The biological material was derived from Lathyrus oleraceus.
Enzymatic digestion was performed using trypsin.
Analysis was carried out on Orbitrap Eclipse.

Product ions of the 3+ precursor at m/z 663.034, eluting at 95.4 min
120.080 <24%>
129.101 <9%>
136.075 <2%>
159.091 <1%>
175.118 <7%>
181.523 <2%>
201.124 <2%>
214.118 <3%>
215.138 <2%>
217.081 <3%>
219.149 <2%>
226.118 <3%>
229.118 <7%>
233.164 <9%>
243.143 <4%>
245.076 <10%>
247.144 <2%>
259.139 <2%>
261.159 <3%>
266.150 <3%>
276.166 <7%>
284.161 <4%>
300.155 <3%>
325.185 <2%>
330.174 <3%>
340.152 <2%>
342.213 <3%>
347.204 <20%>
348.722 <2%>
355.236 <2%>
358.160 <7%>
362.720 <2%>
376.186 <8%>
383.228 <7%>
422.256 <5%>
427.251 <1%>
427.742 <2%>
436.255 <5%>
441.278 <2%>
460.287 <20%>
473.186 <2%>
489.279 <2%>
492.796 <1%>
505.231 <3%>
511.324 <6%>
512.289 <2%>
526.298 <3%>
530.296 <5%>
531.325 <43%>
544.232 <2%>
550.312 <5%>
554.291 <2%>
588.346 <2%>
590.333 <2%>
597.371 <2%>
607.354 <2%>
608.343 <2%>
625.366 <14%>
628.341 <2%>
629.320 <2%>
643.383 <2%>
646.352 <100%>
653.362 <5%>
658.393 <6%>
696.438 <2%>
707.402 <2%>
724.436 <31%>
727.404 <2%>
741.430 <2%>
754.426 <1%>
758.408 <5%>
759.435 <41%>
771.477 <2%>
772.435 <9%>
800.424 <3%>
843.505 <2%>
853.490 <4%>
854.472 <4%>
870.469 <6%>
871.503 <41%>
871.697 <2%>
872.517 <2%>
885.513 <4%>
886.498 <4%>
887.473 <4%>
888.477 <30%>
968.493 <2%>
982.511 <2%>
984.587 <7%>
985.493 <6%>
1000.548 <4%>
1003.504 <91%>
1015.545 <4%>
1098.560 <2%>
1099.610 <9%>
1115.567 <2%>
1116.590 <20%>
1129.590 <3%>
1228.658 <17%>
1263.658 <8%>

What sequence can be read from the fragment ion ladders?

Precursor m/z 663.034 at 3+ works out to 1986.080 Da neutral mass.

In the y series, reading runs from the C-terminus and begins at water plus a proton (19.018):
y1 175.118: +156.100 = R
y2 276.166: +101.048 = T
y3 347.204: +71.038 = A
y4 460.287: +113.083 = L/I
y5 531.325: +71.038 = A
y6 646.352: +115.027 = D
y7 759.435: +113.083 = L/I
y8 888.477: +129.042 = E
y9 1003.504: +115.027 = D
y10 1116.590: +113.086 = L/I
y11 1263.658: +147.068 = F
Interval from the last y ion to the full peptide (MH+): 723.43 = residues left unassigned

b series | from N-terminus | start H+ (1.007):
b2 214.118: +213.111 = a mass that would fit G + R, or N + V
b3 342.213: +128.095 = K
b5 526.298: +184.085 = a mass that would fit P + S
b6 625.366: +99.068 = V
b7 724.436: +99.070 = V
b8 871.503: +147.067 = F
b9 984.587: +113.084 = L/I
b10 1099.610: +115.023 = D
b11 1228.658: +129.048 = E

What the steps support is [gap 213.111]K[gap 184.085]VVFLDELDALATR; they leave the rest open. Leu and Ile weigh the same, so both are written L.

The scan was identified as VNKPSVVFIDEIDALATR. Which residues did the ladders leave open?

Gap 213.111 -> VN (213.111)
Gap 184.085 -> PS (184.085)
Its calculated mass is 1986.079 Da, and the precursor gives 1986.080.

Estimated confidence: very high, 99%
Fragment annotation:
120.080,imm. F
175.118,y1
201.124,internal ID-CO
214.118,b2
217.081,internal DE-CO
219.149,internal VF-CO
229.118,internal ID
233.164,internal FI-CO
243.143,internal NK
245.076,internal DE
247.144,internal VF
259.139,y2-NH3
261.159,internal FI
266.150,internal PSV-H2O
276.166,y2
284.161,internal PSV
300.155,internal IDA
325.185,b3-NH3
330.174,y3-NH3
340.152,internal IDE-H2O
342.213,b3
347.204,y3
358.160,internal IDE
362.720,b7²⁺
376.186,internal FID
383.228,internal PSVV
427.251,b8-H2O²⁺
427.742,b8-NH3²⁺
436.255,b8²⁺
460.287,y4
473.186,internal DEID
492.796,b9²⁺
505.231,internal FIDE
526.298,b5
530.296,internal PSVVF
531.325,y5
550.312,b10²⁺
597.371,a6
607.354,b6-H2O
608.343,b6-NH3
625.366,b6
628.341,y6-H2O
629.320,y6-NH3
643.383,internal PSVVFI
646.352,y6
696.438,a7
707.402,b7-NH3
724.436,b7
741.430,y7-H2O
759.435,y7
843.505,a8
853.490,b8-H2O
854.472,b8-NH3
870.469,y8-H2O
871.503,b8
888.477,y8
984.587,b9
985.493,y9-H2O
1003.504,y9
1099.610,b10
1116.590,y10
1228.658,b11
1263.658,y11